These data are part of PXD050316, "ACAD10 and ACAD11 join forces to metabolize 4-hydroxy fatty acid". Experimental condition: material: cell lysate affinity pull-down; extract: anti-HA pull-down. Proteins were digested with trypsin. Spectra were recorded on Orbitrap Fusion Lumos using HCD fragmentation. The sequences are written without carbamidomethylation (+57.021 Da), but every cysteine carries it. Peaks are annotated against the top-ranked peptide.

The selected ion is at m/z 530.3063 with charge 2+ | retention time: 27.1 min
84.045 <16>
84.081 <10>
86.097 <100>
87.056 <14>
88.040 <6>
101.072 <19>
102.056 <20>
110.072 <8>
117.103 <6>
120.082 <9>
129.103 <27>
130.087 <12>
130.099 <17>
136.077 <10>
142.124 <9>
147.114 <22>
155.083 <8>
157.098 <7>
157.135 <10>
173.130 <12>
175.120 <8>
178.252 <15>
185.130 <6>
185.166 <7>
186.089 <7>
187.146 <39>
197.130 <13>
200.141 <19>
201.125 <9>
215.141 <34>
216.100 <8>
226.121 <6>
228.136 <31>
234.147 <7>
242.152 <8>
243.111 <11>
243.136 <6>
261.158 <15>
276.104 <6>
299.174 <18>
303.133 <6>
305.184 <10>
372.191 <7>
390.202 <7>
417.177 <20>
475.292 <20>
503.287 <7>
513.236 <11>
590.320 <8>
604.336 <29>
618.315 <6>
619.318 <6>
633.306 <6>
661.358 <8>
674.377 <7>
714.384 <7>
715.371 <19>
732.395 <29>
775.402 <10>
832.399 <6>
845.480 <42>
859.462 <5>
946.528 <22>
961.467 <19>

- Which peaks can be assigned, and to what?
  147.114 y1 | 234.147 y2 | 305.184 y3 | 475.292 y5 | 604.336 y6 | 732.395 y7 | 845.480 y8 | 946.528 y9 | 215.141 b2 | 129.103 y1-H2O | 130.087 y1-NH3 | 714.384 y7-H2O | 715.371 y7-NH3 | 197.130 b2-H2O | 187.146 a2 | 157.135 internal LA-CO | 185.130 internal LA | 242.152 internal IQ | 84.045 imm(E-H2O) | 84.081 imm(K-NH3) | 86.097 imm(L/I) | 101.072 imm(Q) | 102.056 imm(E)

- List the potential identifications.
  LTIQEGLASK
Conf.: 99%
Competing matches: none

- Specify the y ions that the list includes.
  y1, y2, y3, y5, y6, y7, y8 and y9.

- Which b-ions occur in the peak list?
  b2.

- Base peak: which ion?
  The ion at m/z 86.097 is imm(L/I), corresponding to the immonium ion of leucine or isoleucine.